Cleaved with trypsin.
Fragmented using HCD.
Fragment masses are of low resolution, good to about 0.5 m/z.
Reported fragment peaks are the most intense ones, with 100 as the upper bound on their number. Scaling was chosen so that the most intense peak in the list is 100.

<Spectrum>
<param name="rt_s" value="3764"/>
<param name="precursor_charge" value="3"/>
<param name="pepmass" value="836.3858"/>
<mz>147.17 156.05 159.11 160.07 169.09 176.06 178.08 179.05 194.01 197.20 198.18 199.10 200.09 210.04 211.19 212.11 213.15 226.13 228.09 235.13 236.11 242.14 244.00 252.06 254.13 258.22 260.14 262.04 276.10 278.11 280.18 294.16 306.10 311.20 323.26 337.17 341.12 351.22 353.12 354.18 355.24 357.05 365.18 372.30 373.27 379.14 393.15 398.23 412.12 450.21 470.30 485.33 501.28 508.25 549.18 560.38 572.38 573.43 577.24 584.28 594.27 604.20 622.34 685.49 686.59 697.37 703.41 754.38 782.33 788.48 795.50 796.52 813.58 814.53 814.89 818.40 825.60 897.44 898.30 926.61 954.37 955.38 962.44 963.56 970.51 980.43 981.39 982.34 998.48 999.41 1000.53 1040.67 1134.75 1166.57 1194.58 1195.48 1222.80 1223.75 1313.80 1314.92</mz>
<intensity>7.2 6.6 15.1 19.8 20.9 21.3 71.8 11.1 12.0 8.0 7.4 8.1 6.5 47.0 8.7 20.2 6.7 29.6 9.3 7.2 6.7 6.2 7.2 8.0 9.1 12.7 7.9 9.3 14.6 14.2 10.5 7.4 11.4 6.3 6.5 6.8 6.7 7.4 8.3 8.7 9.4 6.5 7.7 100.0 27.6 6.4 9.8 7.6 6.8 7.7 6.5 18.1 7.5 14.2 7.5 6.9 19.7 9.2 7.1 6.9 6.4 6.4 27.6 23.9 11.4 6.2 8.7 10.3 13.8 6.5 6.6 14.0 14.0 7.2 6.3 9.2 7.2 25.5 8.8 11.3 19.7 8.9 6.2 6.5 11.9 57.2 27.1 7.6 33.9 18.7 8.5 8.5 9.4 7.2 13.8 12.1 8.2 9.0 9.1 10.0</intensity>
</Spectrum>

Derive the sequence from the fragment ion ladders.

Precursor at m/z 836.3858 and 3+, hence neutral mass 2506.136 Da.

The y series is read from the C-terminus and starts from water plus a proton (19.018):
y1 147.17: +128.15 = K/Q
y3 372.30: +225.13 = a gap consistent with K/Q + P
y4 485.33: +113.03 = L/I
y5 572.38: +87.05 = S
y6 685.49: +113.11 = L/I
y7 813.58: +128.09 = K/Q
y8 926.61: +113.03 = L/I
y9 1040.67: +114.06 = N
y 1313.80: +273.13 = a gap consistent with C(+57.02) + L/I, or S + W
Spacing between the final y ion and MH+: 1193.34 = a gap (residues unknown)

b ions in order from the N-terminus, measured from a proton (1.007):
b2 169.09: +168.08 = a gap consistent with A + P
b3 306.10: +137.01 = H
b4 393.15: +87.05 = S
b5 508.25: +115.10 = D
b6 622.34: +114.09 = N
b7 782.33: +159.99 = C(+57.02)
b8 897.44: +115.11 = D
b9 998.48: +101.04 = T
b11 1194.58: +196.10 = a gap consistent with P + V

These singly charged ions give only part of the sequence: {168.08}HSDNC[+57.0215]DT{196.10}{273.13}NL(K/Q)LSL{225.13}(K/Q). Leu and Ile weigh the same, so both are written L.

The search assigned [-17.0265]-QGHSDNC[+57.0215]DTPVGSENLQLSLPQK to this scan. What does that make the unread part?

168.08 = [-17.0265]-QG (calculated 168.053)
196.10 = PV (calculated 196.121)
273.13 = GSE (calculated 273.096)
225.13 = PQ (calculated 225.111)
The whole peptide comes to 2506.139 Da, against 2506.136 measured.

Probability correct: 99%
Ions assigned: y1 +K at 147.17, y3 +PQ at 372.30, y4 +L at 485.33, y5 +S at 572.38, y6 +L at 685.49, y7 +Q at 813.58, y8 +L at 926.61, y9 +N at 1040.67, y12 +GSE at 1313.80, b2 +[-17.0265]-QG at 169.09, b3 +H at 306.10, b4 +S at 393.15, b4++ at 197.20, b5 +D at 508.25, b6 +N at 622.34, b7 +C[+57.0215] at 782.33, b8 +D at 897.44, b9 +T at 998.48, b11 +PV at 1194.58, y2-NH3 at 258.22, y3-NH3 at 355.24, y7-H2O at 795.50, y7-NH3 at 796.52, b6-H2O at 604.20, b9-H2O at 980.43, a3 at 278.11, a4 at 365.18, a6 at 594.27, y3 13C at 373.27, y5 13C at 573.43, y6 13C at 686.59, y7 13C at 814.53, b8 13C at 898.30, b9 13C at 999.41, b11 13C at 1195.48